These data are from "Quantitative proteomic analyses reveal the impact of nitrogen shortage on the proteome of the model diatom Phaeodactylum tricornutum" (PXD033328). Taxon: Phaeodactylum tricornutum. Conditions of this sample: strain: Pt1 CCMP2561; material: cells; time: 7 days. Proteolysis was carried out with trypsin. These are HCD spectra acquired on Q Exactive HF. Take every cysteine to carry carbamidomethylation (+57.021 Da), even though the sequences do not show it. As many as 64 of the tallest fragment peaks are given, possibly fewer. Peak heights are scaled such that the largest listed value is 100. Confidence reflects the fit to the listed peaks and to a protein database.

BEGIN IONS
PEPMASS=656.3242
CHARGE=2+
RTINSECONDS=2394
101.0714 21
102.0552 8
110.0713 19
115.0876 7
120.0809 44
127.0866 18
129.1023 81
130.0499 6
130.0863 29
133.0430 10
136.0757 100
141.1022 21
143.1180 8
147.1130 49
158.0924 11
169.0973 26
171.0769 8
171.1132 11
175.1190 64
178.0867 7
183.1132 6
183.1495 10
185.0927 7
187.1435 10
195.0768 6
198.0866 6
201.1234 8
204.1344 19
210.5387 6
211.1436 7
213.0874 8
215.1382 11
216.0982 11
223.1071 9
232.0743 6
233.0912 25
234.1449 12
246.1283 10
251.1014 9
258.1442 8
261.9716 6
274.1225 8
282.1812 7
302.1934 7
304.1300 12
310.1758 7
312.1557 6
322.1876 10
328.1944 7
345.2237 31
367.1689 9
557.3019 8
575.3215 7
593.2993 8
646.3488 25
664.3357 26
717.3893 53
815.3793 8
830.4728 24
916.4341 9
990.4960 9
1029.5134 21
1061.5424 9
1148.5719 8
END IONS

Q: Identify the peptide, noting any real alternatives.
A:
#1 YSACLAATEGLR (confident)

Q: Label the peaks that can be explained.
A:
- y(1), 175.1190
- y(3), 345.2237
- y(5), 575.3215
- y(6), 646.3488
- y(7), 717.3893
- y(8), 830.4728
- y(9), 990.4960
- y(10), 1061.5424
- y(11), 1148.5719
- b(2), 251.1014
- y(1)-NH3, 158.0924
- y(3)-NH3, 328.1944
- y(5)-H2O, 557.3019
- b(2)-H2O, 233.0912
- b(3)-H2O, 304.1300
- a(2), 223.1071
- Imm-E, 102.0552
- Imm-C(cam), 133.0430
- Imm-Y, 136.0757

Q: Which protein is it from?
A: DUF4168 domain-containing protein (PTTT1_LOCUS4882, A0A8J9SEI0), residues 83 to 94.